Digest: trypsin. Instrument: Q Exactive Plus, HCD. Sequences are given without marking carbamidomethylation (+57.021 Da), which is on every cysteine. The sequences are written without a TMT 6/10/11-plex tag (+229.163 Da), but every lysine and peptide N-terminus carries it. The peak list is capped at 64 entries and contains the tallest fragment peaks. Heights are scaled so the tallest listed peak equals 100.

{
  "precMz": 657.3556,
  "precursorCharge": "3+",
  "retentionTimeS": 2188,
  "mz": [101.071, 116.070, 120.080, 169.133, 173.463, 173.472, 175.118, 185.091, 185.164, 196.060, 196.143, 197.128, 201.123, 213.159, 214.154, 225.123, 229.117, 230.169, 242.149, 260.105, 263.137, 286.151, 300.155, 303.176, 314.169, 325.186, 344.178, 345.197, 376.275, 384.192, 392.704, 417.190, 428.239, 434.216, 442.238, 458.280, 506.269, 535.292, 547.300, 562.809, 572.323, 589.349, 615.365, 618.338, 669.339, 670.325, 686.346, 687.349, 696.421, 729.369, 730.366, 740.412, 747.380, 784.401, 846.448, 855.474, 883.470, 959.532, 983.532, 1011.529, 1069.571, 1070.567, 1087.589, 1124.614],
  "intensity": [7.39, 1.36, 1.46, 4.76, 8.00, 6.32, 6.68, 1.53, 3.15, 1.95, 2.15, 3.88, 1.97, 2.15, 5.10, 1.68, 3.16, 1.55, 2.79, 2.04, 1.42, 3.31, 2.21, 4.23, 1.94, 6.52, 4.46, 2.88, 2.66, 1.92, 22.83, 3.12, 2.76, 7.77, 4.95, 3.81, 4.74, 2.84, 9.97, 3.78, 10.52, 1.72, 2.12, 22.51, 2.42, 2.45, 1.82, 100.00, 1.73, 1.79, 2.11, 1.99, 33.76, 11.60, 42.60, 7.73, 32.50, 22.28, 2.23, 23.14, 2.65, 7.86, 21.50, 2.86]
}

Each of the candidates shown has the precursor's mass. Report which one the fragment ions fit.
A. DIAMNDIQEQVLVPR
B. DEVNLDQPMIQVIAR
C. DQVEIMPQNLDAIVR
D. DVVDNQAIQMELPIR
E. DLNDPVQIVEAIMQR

Candidate E: DLNDPVQIVEAIMQR. b and y ion matches: 3 for A, 3 for B, 3 for C, 2 for D and 17 for E.

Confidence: firm
Annotated peaks: [(101.07, "imm. Q"), (169.13, "int. PV-CO"), (175.12, "y1+"), (185.16, "int. IV-CO"), (197.13, "int. PV"), (201.12, "int. VE-CO"), (213.16, "int. IV"), (214.15, "int. QI-CO"), (229.12, "int. VE"), (230.17, "cleaved tag"), (242.15, "int. QI"), (260.11, "int. MQ"), (286.15, "y2-NH3+"), (300.16, "int. VEA"), (303.18, "y2+"), (314.17, "int. EAI"), (325.19, "int. PVQ"), (345.20, "b1+"), (417.19, "y3-NH3+"), (434.22, "y3+"), (458.28, "b2+"), (535.29, "y9-H2O++"), (547.30, "y4+"), (572.32, "b3+"), (618.34, "y5+"), (669.34, "b4-H2O+"), (670.33, "b4-NH3+"), (687.35, "b4+"), (729.37, "y6-H2O+"), (747.38, "y6+"), (784.40, "b5+"), (846.45, "y7+"), (855.47, "a6+"), (883.47, "b6+"), (959.53, "y8+"), (983.53, "a7+"), (1011.53, "b7+"), (1069.57, "y9-H2O+"), (1070.57, "y9-NH3+"), (1087.59, "y9+"), (1124.61, "b8+")]